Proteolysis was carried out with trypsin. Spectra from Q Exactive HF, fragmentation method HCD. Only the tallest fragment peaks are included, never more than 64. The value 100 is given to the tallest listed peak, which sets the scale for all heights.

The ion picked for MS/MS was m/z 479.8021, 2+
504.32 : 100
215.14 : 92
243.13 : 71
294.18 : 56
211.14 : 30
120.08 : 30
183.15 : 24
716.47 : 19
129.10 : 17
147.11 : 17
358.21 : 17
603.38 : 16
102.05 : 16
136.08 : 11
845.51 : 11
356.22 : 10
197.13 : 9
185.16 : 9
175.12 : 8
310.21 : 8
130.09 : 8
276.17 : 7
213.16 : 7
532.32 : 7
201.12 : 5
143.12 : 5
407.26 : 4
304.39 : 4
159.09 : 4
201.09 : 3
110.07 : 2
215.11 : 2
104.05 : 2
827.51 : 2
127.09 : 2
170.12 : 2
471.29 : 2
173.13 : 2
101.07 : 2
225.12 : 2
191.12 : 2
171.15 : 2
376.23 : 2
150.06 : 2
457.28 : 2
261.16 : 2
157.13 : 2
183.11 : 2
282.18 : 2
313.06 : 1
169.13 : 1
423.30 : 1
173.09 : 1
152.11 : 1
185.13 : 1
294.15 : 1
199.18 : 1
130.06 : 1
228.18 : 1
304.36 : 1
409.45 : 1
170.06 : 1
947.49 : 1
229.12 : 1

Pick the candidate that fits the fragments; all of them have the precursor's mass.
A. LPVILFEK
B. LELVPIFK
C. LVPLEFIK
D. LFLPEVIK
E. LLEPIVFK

The answer is B, LELVPIFK. b and y ions with a match: 5 for A, 9 for B, 6 for C, 4 for D and 5 for E.

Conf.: 99%
What each peak is: 504.32 = y4; 215.14 = a2; 243.13 = b2; 294.18 = y2; 211.14 = PI internal; 120.08 = F immonium; 183.15 = PI-CO internal; 716.47 = y6; 129.10 = y1-H2O; 147.11 = y1; 358.21 = PIF internal; 603.38 = y5; 102.05 = E immonium; 845.51 = y7; 356.22 = b3; 197.13 = VP internal; 185.16 = LV-CO internal; 310.21 = LVP internal; 130.09 = y1-NH3; 276.17 = y2-H2O; 213.16 = LV internal; 407.26 = y3; 225.12 = b2-H2O; 457.28 = VPIF internal; 169.13 = VP-CO internal; 423.30 = LVPI internal